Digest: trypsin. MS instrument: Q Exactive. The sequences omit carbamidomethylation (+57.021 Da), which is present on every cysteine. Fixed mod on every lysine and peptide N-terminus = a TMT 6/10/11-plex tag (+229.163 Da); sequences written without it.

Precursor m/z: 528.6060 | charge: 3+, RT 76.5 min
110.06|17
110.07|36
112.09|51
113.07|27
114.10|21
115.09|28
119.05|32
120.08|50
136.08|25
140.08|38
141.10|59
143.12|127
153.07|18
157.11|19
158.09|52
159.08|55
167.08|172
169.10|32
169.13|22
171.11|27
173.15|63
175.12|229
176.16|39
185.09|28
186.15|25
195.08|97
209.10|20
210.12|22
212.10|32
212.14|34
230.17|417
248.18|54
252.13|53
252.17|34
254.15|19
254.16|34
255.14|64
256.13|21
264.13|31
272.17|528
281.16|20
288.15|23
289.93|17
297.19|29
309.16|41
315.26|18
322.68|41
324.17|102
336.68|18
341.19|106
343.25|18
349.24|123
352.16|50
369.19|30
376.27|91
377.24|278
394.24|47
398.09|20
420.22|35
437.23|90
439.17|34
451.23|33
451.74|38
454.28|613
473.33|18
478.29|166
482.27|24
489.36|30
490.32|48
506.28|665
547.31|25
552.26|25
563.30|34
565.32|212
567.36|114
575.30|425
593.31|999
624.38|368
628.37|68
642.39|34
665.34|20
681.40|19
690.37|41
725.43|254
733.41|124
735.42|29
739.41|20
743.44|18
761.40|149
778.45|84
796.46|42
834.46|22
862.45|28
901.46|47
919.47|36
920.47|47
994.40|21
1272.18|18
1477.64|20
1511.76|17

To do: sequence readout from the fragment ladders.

Precursor (3+) at m/z 528.6060: neutral mass 1582.796 Da.

y series | from C-terminus | start H2O + H+ (19.018):
y1 175.12: +156.10 = R
y2 272.17: +97.05 = P
y3 439.17: +167.00 = S(+79.97)
y4 552.26: +113.09 = L/I
y5 665.34: +113.08 = L/I
From: last y ion; to: whole peptide (MH+); difference: 918.46 = a stretch of undetermined residues

b ladder, read from the N-terminal end, beginning with a proton (1.007):
b1 377.24: +376.23 = F with the terminal +229.16
b2 506.28: +129.04 = E
b3 593.31: +87.03 = S
b4 690.37: +97.06 = P
b5 761.40: +71.03 = A
b6 862.45: +101.05 = T
b7 919.47: +57.02 = G

Sequence matched: FESPATGILS[Phospho]PR (theoretical mass 1582.796 Da). Note that the steps do not separate L from I.

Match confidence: secure, 99%
Assignments:
112.09,imm. R-NH3
120.08,imm. F
141.10,PA-CO internal
143.12,GI-CO internal
157.11,y1-H2O
158.09,y1-NH3
159.08,TG internal
167.08,SP-H2O internal
169.10,PA internal
171.11,GI internal
175.12,y1
185.09,SP internal
230.17,whole tag
254.16,y2-H2O
255.14,y2-NH3
256.13,SPA internal
272.17,y2
324.17,y5-H2O++
341.19,y3-H3PO4
349.24,a1
377.24,b1
439.17,y3
454.28,y4-H3PO4
478.29,a2
506.28,b2
552.26,y4
565.32,a3
567.36,y5-H3PO4
575.30,b3-H2O
593.31,b3
624.38,y6-H3PO4
665.34,y5
690.37,b4
725.43,y7-H3PO4
733.41,a5
761.40,b5
796.46,y8-H3PO4
834.46,a6
862.45,b6
901.46,b7-H2O
919.47,b7